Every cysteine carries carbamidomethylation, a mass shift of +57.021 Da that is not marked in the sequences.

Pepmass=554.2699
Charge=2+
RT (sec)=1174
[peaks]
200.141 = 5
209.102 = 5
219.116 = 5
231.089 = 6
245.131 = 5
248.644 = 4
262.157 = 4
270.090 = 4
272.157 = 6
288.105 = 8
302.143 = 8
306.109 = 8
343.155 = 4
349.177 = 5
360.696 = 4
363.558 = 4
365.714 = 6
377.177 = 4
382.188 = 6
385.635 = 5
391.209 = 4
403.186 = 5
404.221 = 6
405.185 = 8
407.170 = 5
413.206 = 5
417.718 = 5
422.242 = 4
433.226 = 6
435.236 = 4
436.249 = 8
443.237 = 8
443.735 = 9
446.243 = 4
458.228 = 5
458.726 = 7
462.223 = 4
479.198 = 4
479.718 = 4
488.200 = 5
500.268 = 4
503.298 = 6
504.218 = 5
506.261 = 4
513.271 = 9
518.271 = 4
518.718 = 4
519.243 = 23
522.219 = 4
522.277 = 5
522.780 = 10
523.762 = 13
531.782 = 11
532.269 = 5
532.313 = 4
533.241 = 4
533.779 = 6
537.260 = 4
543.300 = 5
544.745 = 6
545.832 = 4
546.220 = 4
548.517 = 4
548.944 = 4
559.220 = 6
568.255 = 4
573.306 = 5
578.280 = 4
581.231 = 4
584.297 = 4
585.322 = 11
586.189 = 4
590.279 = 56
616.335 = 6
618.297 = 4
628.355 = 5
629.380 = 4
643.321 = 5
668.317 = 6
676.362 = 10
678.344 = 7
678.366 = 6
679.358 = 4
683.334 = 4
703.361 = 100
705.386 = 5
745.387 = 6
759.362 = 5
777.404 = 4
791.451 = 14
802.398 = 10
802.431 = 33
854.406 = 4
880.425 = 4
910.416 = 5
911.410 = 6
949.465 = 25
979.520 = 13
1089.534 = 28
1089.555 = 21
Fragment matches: y4 (404.221); y5 +D (519.243); y6 +A (590.279); y7 +L (703.361); y8 +V (802.431); y9 +M[Oxidation] (949.465); b3 +GTM[Oxidation] (306.109); b4 +V (405.185); b5 +L (518.271); y2-H2O (200.141); b3-H2O (288.105)
Putative peptide: GTM[Oxidation]VLADADAK
Certainty: secure, 99%
Order not shown by the fragments: G1-T2, A8-K11

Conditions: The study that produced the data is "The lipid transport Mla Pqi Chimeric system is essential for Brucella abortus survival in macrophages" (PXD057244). In terms of species, the sample is from Brucella abortus. The study characterises Mpc, a lipid transport complex with homology to the Mla and Pqi systems, in Brucella abortus, looking at its roles in envelope stress tolerance, macrophage survival and outer membrane vesicle lipid composition. This proteomics dataset is a Strep-tag pull-down of MpcA from a strain carrying chromosomal MpcA-StrepTag, used to identify its interaction partners. Sample conditions: material: cell lysate; extract: Strep-tag affinity pull-down of MpcA (MagStrep XT beads). Proteins were cut into peptides with trypsin. Instrument used: timsTOF Pro.